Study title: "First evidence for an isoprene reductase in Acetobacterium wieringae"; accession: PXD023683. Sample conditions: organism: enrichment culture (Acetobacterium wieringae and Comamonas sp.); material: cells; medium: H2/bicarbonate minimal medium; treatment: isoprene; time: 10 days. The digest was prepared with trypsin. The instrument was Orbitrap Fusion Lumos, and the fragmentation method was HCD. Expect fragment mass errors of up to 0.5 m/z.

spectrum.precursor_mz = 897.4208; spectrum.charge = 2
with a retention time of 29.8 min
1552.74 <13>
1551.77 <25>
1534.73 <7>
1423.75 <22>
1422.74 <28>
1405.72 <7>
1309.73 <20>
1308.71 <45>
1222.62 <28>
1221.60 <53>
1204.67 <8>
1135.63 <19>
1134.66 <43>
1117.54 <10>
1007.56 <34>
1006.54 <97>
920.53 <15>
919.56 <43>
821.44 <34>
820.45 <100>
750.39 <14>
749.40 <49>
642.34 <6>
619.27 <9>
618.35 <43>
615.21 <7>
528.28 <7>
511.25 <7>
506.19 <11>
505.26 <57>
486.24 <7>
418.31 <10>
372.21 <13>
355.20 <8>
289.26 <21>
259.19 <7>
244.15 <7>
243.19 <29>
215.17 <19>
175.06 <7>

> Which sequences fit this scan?
IEENSSQSVAMLSENR (0.99)

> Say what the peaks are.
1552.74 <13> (y14 13C)
1551.77 <25> (y14)
1534.73 <7> (y14-NH3)
1423.75 <22> (y13 13C)
1422.74 <28> (y13)
1405.72 <7> (y13-NH3)
1309.73 <20> (y12 13C)
1308.71 <45> (y12)
1222.62 <28> (y11 13C)
1221.60 <53> (y11)
1204.67 <8> (y11-NH3)
1135.63 <19> (y10 13C)
1134.66 <43> (y10)
1117.54 <10> (y10-NH3)
1007.56 <34> (y9 13C)
1006.54 <97> (y9)
920.53 <15> (y8 13C)
919.56 <43> (y8)
821.44 <34> (y7 13C)
820.45 <100> (y7)
750.39 <14> (y6 13C)
749.40 <49> (y6)
642.34 <6> (b6-H2O)
619.27 <9> (y5 13C)
618.35 <43> (y5)
615.21 <7> (?)
528.28 <7> (?)
511.25 <7> (?)
506.19 <11> (y4 13C)
505.26 <57> (y4)
486.24 <7> (b4)
418.31 <10> (y3)
372.21 <13> (b3)
355.20 <8> (b3-NH3)
289.26 <21> (y2)
259.19 <7> (?)
244.15 <7> (?)
243.19 <29> (b2)
215.17 <19> (a2)
175.06 <7> (y1)

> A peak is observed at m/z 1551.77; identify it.
For m/z 1551.77, the assignment is y14: the last 14 residues (ENSSQSVAMLSENR), charge 1+.

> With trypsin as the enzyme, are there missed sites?
No site was missed.

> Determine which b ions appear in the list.
b2, b3 and b4.

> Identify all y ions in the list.
y1, y2, y3, y4, y5, y6, y7, y8, y9, y10, y11, y12, y13 and y14.